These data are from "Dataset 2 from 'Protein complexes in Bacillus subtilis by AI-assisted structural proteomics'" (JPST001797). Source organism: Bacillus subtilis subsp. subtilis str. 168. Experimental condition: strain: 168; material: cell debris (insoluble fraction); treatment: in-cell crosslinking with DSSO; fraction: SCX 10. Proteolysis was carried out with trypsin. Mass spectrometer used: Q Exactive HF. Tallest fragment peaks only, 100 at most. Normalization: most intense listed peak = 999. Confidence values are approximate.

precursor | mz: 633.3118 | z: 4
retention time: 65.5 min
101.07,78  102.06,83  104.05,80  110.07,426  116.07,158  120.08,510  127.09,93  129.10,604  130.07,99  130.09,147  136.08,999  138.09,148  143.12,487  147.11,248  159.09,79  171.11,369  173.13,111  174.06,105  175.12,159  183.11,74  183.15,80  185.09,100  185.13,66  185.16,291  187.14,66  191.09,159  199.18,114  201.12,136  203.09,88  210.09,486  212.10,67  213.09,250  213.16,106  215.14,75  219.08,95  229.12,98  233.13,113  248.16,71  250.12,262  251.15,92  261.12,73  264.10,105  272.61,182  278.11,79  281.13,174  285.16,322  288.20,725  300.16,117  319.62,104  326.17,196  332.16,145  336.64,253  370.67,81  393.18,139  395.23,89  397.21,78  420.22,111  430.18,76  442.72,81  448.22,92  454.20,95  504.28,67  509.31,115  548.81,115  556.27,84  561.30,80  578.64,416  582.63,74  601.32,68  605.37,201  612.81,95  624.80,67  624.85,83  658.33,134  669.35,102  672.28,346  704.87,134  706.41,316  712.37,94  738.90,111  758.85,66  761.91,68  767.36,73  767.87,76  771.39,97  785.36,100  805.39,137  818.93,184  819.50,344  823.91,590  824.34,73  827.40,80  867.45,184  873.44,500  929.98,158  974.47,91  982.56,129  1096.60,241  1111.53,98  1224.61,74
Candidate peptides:
* M[+15.9949]APNNQLVIWMDYEKGDSFKK - 90%
Modified residues: oxidation on M1 | Monoisotopic mass: 2529.2032 Da | Error: +5.9 ppm | Explained intensity: 32% | Backbone bonds with an ion: 8 of 20 | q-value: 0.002 | Precursor neutral mass: 2529.218 Da | Order not shown by the fragments: M1-A2, P3-N4, N5-Q6, W10-D17, S18-K20
Fragment annotation: Q immonium at 101.07 | E immonium at 102.06 | M immonium at 104.05 | F immonium at 120.08 | y_1-H2O at 129.10 | y_1-NH3 at 130.09 | Y immonium at 136.08 | y_1 at 147.11 | W immonium at 159.09 | a_2 at 191.09 | b_2 at 219.08 | b_4 at 430.18 | int(PNNQ) at 454.20 | y_4 at 509.31 | y_14^3 at 582.63 | b_6 at 672.28 | y_12-NH3^2 at 758.85 | y_12^2 at 767.36 | y_12^2 iso1 at 767.87 | y_19^3 at 771.39 | b_7 at 785.36 | y_13^2 at 823.91 | y_14^2 at 873.44 | y_15^2 at 929.98